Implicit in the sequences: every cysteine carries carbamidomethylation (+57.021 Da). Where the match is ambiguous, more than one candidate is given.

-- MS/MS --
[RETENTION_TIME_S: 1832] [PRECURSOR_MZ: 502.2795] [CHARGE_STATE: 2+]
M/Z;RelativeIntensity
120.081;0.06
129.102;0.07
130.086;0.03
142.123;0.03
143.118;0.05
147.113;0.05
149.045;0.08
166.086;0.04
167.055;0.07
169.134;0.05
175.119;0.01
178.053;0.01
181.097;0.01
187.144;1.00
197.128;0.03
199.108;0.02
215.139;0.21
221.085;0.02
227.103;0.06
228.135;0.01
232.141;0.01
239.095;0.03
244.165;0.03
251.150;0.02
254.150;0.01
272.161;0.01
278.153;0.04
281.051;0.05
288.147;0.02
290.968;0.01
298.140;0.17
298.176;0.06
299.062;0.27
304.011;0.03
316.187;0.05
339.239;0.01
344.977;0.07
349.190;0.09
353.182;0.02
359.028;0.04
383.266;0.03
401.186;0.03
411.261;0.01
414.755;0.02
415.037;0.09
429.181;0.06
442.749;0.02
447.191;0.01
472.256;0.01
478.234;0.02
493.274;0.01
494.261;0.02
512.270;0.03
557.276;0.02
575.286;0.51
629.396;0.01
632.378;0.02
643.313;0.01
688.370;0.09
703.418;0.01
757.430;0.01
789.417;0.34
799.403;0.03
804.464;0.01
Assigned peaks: 129.102: y1-H2O, 130.086: y1-NH3, 147.113: y1, 187.144: a2, 197.128: b2-H2O, 199.108: PE-CO internal, 215.139: b2, 227.103: PE internal, 278.153: y2, 288.147: y5 2+, 298.140: PEA internal, 298.176: b3-H2O, 316.187: b3, 349.190: y3, 411.261: b4-H2O, 429.181: PEAM internal, 442.749: y8-H2O 2+, 478.234: y4, 493.274: p-H2O 2+, 557.276: y5-H2O, 575.286: y5, 688.370: y6, 789.417: y7
Best candidate: TLTLPEAMK
Confidence: 99%
Elemental formula: C44H78N10O14S
Calculated monoisotopic mass: 1002.5420 Da
Precursor error: +2.5 ppm
Intensity explained: 68%
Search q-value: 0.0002
Protein match: Zona pellucida sperm-binding protein 2 (ZP2, Q05996)
Residues: 196-204
Species: Homo sapiens

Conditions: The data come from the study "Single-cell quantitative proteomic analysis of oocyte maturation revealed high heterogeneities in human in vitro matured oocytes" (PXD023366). The sample was taken from Homo sapiens. The sample: material: oocyte (single cell); time: germinal vesicle stage; treatment: none (immature). Proteins were cut into peptides with trypsin. Instrument: Q Exactive HF, HCD.